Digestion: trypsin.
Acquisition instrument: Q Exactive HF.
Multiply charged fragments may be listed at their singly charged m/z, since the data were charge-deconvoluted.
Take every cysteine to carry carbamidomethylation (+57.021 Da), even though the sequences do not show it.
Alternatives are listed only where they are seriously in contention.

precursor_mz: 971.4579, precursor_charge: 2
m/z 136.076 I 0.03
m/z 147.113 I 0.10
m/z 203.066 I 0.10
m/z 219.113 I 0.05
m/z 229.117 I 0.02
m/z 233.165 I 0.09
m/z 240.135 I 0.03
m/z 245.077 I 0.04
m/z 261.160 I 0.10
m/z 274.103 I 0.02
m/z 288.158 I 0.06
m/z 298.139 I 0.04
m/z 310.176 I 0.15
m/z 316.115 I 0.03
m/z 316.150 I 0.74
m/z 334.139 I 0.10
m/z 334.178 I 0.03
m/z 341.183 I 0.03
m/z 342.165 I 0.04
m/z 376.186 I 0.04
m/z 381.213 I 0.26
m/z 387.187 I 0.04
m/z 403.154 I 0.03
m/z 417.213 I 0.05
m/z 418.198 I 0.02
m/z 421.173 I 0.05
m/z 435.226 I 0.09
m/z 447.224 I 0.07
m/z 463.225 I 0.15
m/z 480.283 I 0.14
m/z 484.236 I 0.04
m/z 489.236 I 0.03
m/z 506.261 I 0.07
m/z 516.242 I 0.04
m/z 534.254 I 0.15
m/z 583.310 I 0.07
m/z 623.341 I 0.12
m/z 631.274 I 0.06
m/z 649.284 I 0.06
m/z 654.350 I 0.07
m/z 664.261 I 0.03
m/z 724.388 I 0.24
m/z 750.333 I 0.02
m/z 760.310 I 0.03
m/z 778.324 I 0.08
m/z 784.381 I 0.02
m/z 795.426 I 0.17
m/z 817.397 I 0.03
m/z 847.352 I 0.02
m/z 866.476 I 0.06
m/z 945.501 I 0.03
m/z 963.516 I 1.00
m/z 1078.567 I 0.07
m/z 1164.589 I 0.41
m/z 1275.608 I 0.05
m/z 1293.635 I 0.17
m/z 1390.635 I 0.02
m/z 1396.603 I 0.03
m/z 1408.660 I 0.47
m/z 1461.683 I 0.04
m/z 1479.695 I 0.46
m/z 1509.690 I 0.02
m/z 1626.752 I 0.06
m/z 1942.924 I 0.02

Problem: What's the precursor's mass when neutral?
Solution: Applying (m/z − 1.00728) × 2 yields 1940.901 Da.

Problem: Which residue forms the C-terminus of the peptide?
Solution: Residue: lysine (K).

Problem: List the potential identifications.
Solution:
* SDLFADESNPAATE[Methyl]VAYK, fairly confident, 90%

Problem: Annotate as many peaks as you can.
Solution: 147.11 y(1); 310.18 y(2); 381.21 y(3); 480.28 y(4); 623.34 y(5); 724.39 y(6); 795.43 y(7); 963.52 y(9); 1164.59 y(11); 1293.64 y(12); 1408.66 y(13); 1479.70 y(14); 1626.75 y(15); 203.07 b(2); 316.15 b(3); 534.25 b(5); 649.28 b(6); 778.32 b(7); 945.50 y(9)-H2O; 1461.68 y(14)-H2O; 298.14 b(3)-H2O; 516.24 b(5)-H2O; 631.27 b(6)-H2O; 760.31 b(7)-H2O; 847.35 b(8)-H2O; 288.16 a(3); 506.26 a(5); 750.33 a(7); 219.11 int(FA); 229.12 int(DL); 233.17 int(LF-CO); 240.14 int(PAA); 245.08 int(DE); 261.16 int(LF); 316.12 int(ADE); 334.14 int(FAD); 334.18 int(VAY); 341.18 int(PAAT); 376.19 int(DLF); 387.19 int(AATE[Methyl]); 447.22 int(DLFA); 583.31 int(PAATE[Methyl]V); 136.08 imm Y

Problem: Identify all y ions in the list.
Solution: y1, y2, y3, y4, y5, y6, y7, y9, y11, y12, y13, y14 and y15.

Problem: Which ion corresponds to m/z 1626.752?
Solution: m/z 1626.752 represents y(15), namely the last 15 residues (FADESNPAATEVAYK), charge 1+.